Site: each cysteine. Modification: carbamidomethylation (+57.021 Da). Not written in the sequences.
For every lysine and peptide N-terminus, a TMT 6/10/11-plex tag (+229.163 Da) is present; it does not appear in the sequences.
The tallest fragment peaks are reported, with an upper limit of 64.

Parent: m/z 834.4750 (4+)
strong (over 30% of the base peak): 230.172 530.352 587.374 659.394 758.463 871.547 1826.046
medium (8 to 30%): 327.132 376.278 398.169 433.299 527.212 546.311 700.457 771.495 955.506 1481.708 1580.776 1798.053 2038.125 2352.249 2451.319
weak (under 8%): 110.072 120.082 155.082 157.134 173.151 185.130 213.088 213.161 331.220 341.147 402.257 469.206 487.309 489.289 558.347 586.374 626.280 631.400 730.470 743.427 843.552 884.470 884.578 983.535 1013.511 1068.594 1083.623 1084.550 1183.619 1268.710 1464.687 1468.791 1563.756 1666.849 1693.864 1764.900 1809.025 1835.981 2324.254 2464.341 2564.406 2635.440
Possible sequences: {"TASGIVIPDNAAEKPDQGEVLAIGPGK": "99%"}
Modifications: only the fixed ones
Monoisotopic mass: 3333.8753 Da
Error: -1.3 ppm
Bonds covered: 20 of 26
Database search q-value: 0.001
From protein: Co-chaperonin GroES (groES, Q0KDR8)
Protein's organism: Cupriavidus necator
Measured neutral mass: 3333.871 Da
Residues the ladder does not order: P8-D9, N10-A11, A12-E13, P15-D16, Q17-E19
Interpreted peaks: 155.08 [internal GP] | 157.13 [internal LA-CO] | 185.13 [internal LA] | 213.09 [internal PD] | 213.16 [internal IV] | 230.17 [intact tag] | 327.13 [internal PDN] | 331.22 [b1] | 341.15 [internal PDQ] | 376.28 [y1] | 398.17 [internal PDNA] | 402.26 [b2] | 433.30 [y2] | 469.21 [internal PDNAA] | 487.31 [internal EK] | 489.29 [b3] | 527.21 [internal PDQGE] | 530.35 [y3] | 546.31 [b4] | 558.35 [internal AEK] | 587.37 [y4] | 626.28 [internal PDQGEV] | 631.40 [a5] | 659.39 [b5] | 700.46 [y5] | 730.47 [a6] | 758.46 [b6] | 771.50 [y6] | 843.55 [a7] | 871.55 [b7] | 884.58 [y7] | 1083.62 [b9] | 1268.71 [b11] | 1468.79 [b13] | 1798.05 [a14] | 1809.03 [b14-NH3] | 1826.05 [b14] | 2038.13 [b16] | 2324.25 [a19] | 2352.25 [b19] | 2451.32 [b20] | 2464.34 [y20] | 2564.41 [b21] | 2635.44 [b22]

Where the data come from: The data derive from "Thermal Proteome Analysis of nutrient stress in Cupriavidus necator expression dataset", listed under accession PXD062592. Derived from Cupriavidus necator H16. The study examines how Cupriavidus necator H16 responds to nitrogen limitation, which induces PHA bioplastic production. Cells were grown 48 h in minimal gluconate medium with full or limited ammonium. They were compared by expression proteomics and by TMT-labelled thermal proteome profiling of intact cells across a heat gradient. The peptides come from proteins digested with trypsin. Spectra were acquired on Q Exactive. Multiply charged fragments may be listed at their singly charged m/z, since the data were charge-deconvoluted.